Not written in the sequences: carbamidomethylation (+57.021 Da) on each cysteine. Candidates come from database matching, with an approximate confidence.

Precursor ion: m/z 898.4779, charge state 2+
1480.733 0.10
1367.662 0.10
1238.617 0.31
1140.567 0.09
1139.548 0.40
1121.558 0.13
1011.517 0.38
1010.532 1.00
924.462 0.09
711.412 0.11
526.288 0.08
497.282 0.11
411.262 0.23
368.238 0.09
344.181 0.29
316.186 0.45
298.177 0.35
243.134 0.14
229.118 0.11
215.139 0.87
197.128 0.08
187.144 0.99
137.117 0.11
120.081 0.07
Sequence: TITLEVEPSDTIENVK(+8.01), firm
Modifications: a heavy SILAC label on K16
Calculated monoisotopic mass: 1794.9342 Da
Precursor error: +3.9 ppm
Intensity explained: 89%
Neutral mass: 1794.941 Da
What each peak is:
- y(1)-H2O, 137.117
- a(2), 187.144
- b(2)-H2O, 197.128
- b(2), 215.139
- int EV, 229.118
- int LE, 243.134
- b(3)-H2O, 298.177
- b(3), 316.186
- int TLE, 344.181
- y(3), 368.238
- b(4)-H2O, 411.262
- y(4), 497.282
- y(6), 711.412
- y(9), 1010.532
- y(10)-H2O, 1121.558
- y(10), 1139.548
- y(11), 1238.617
- y(12), 1367.662
- y(13), 1480.733

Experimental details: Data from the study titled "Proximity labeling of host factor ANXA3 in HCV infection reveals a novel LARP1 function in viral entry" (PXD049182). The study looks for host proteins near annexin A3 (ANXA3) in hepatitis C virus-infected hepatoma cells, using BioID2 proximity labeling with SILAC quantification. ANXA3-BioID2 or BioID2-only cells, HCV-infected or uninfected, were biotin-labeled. Conditions of this sample: organism: Homo sapiens; hepatitis C virus; strain: Huh7.5; material: cell lysate streptavidin pull-down; extract: biotinylated proteins, streptavidin enrichment, in-gel trypsin digest. Proteins were cut into peptides with trypsin. Mass spectrometer: Q Exactive. Fragmentation method: HCD.